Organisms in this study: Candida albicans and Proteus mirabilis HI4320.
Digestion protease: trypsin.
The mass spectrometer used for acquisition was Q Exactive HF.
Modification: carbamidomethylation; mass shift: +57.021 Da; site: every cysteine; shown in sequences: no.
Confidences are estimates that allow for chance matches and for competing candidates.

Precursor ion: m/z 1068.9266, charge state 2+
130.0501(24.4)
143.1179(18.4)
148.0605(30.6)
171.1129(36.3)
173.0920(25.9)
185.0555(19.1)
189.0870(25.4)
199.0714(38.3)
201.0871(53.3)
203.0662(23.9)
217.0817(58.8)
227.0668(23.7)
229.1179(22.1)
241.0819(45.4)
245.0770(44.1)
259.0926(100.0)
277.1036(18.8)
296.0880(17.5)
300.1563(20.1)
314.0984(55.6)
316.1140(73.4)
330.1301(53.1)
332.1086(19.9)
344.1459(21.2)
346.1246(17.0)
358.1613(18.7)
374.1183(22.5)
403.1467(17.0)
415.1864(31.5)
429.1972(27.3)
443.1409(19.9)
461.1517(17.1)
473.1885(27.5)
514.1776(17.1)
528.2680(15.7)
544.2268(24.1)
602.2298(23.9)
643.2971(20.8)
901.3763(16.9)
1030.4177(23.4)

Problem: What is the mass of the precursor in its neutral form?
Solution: Using (m/z − 1.00728) × 2, the mass is 2135.839 Da.

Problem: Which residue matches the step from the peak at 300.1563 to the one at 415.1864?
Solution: The match is aspartate (D): gap 115.0301, residue mass 115.0269.

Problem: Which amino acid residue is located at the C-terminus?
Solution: E (glutamate).

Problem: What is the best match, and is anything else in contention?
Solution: VAEDLDEEEVDDVAEDSEE
Match probability: 99%
Other possibilities: none found

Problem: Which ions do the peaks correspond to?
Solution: 148.0605 (y1); 277.1036 (y2); 171.1129 (b2); 300.1563 (b3); 415.1864 (b4); 528.2680 (b5); 643.2971 (b6); 901.3763 (b8); 1030.4177 (b9); 130.0501 (y1-H2O); 259.0926 (y2-H2O); 346.1246 (y3-H2O); 461.1517 (y4-H2O); 143.1179 (a2); 314.0984 (int. EDS-H2O); 316.1140 (int. AED); 330.1301 (int. VDD); 332.1086 (int. EDS); 344.1459 (int. DLD); 358.1613 (int. EDL); 374.1183 (int. DEE); 403.1467 (int. AEDS); 429.1972 (int. AEDL); 473.1885 (int. EDLD)

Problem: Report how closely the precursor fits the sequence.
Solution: Error -0.2 ppm vs. calculated m/z 1068.9268.